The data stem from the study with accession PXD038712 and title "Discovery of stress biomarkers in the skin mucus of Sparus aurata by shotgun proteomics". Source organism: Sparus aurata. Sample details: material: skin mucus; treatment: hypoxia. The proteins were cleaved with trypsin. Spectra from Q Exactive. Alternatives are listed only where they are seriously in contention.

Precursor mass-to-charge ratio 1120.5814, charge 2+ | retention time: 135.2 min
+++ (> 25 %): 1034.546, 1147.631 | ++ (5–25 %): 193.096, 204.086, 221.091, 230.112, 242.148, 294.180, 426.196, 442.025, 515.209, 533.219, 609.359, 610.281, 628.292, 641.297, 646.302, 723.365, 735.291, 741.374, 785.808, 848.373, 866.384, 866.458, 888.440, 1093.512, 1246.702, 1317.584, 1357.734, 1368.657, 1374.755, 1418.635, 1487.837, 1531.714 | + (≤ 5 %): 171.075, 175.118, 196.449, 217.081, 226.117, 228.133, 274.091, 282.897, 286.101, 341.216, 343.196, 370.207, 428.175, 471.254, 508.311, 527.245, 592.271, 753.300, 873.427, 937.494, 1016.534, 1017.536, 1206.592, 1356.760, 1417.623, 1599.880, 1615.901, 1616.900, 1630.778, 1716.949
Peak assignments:
| m/z | ion |
|---|---|
| 294.180 | y2 |
| 508.311 | y4 |
| 609.359 | y5 |
| 866.458 | y8 |
| 937.494 | y9 |
| 1034.546 | y10 |
| 1147.631 | y11 |
| 1246.702 | y12 |
| 1374.755 | y13 |
| 1487.837 | y14 |
| 1615.901 | y15 |
| 1716.949 | y16 |
| 221.091 | b2 |
| 753.300 | b7 |
| 866.384 | b8 |
| 1093.512 | b10 |
| 1206.592 | b11 |
| 1016.534 | y10-18 |
| 1357.734 | y13-17 |
| 735.291 | b7-18 |
| 848.373 | b8-18 |
| 193.096 | a2 |
| 217.081 | N(+0.98)T internal |
| 226.117 | PAG internal |
| 228.133 | QV internal |
| 230.112 | TQ internal |
| 242.148 | QI internal |
| 341.216 | IQV internal |
| 343.196 | TQI internal |
| 370.207 | QIQ internal |
| 426.196 | PAGAE internal |
| 471.254 | TQIQ internal |
| 527.245 | PAGAET internal |
| 1017.536 | y10-18 M+1 |
| 1616.900 | y15 M+1 |
Best match: GYSN(+0.98)TTQIQVLPAGAETTLFK
Confidence in the match: fairly high
Could also be: none close
PTMs: deamidation on N4; Molecular formula: C100H158N24O34; Precursor mass error: +4.9 ppm; Backbone bonds with an ion: 13 of 20; Organism: Sparus aurata; Precursor neutral mass: 2239.148 Da